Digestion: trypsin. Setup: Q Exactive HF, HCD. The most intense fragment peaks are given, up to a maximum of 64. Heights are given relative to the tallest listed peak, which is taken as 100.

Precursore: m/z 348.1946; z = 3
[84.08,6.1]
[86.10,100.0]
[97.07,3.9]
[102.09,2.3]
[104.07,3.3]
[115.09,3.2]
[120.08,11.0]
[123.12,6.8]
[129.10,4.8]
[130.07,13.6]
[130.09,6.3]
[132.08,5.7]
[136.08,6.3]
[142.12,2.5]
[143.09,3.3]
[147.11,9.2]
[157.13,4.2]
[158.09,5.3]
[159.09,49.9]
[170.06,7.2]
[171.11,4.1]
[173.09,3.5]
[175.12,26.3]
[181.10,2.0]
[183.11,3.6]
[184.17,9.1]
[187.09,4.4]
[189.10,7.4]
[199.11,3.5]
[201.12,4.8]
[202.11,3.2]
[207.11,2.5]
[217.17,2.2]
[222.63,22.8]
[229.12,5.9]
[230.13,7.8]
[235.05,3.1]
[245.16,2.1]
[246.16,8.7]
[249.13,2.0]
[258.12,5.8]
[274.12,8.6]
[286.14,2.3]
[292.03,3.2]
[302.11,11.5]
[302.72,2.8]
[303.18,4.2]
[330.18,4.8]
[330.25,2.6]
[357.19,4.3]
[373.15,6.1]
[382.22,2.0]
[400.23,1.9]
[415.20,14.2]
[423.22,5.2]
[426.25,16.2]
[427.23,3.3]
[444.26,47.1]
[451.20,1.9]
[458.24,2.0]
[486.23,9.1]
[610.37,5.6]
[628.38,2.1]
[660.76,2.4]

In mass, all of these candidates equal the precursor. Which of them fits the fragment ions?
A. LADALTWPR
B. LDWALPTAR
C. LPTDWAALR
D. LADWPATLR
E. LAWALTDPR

Candidate B, LDWALPTAR.

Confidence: 0.99
Peak annotations: L/I immonium (86.10); y(1)-NH3 (158.09); W immonium (159.09); int(PT-CO) (171.11); int(TA) (173.09); y(1) (175.12); int(PT-H2O) (181.10); int(PT) (199.11); a(2) (201.12); y(4)++ (222.63); b(2) (229.12); int(WA-CO) (230.13); y(2) (246.16); int(WA) (258.12); int(DW-CO) (274.12); int(DW) (302.11); y(3)-NH3 (330.18); int(DWA) (373.15); b(3) (415.20); y(4)-H2O (426.25); y(4)-NH3 (427.23); y(4) (444.26); a(4) (458.24); b(4) (486.23); y(6)-H2O (610.37); y(6) (628.38)